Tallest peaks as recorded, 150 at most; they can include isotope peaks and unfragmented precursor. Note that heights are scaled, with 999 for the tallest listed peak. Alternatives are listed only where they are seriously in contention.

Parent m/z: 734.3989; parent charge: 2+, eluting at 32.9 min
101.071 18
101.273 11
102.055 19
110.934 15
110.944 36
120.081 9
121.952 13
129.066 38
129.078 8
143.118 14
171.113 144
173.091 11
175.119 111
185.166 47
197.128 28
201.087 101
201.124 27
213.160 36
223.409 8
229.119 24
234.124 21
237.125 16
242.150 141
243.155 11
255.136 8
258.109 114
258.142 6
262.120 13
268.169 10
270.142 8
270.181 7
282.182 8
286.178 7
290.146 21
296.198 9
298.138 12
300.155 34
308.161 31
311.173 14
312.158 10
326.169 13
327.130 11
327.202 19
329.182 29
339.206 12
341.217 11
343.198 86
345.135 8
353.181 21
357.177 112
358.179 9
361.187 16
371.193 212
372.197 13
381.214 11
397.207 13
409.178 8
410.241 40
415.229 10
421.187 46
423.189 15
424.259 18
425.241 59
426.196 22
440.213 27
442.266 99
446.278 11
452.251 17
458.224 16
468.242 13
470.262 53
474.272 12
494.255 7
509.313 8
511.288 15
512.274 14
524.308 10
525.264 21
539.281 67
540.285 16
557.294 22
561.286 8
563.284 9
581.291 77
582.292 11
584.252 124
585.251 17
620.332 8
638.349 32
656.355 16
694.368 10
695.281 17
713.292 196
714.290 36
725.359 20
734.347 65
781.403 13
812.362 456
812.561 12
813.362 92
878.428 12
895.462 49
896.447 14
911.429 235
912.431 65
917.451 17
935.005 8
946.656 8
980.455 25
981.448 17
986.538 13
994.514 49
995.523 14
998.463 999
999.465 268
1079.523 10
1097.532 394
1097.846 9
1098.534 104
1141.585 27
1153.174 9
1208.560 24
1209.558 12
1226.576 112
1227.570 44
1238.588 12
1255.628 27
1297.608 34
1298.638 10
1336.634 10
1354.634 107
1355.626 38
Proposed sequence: IVNFVNSLPYSSK
Posterior probability: 90%
Mods: none
Monoisotopic mass: 1466.7769 Da
Matched intensity: 7%
Protein: asparagine synthase (glutamine-hydrolyzing) (Celly_2625, F0R9U7)
Residues: 495-507
Neutral mass: 1466.783 Da
Assigned peaks:
581.291  y5
694.368  y6
781.403  y7
895.462  y8
994.514  y9
1141.585  y10
1255.628  y11
213.160  b2
327.202  b3
474.272  b4
563.284  y5-H2O
878.428  y8-NH3
1238.588  y11-NH3
185.166  a2
446.278  a4
120.081  immonium F
582.292  y5 isotope
995.523  y9 isotope
Probably co-isolated: LGAEVSVVEYMDR (2+, m/z 734.36): b2 171.113, y1 175.119, b3 242.150, y2 290.146, b4 371.193, y3 421.187, b5 470.262, b6 557.294, y4 584.252, b7 656.355, y5 713.292, y6 812.362, y7 911.429, y8 998.463, y9 1097.532, y10 1226.576, y11 1297.608, y12 1354.634

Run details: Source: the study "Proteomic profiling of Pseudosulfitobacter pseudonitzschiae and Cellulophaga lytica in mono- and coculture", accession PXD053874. The study's record names Cellulophaga lytica and Pseudosulfitobacter pseudonitzschiae. Cleaved with trypsin. Peptides were fragmented with HCD and the spectra were recorded on Orbitrap Exploris 480.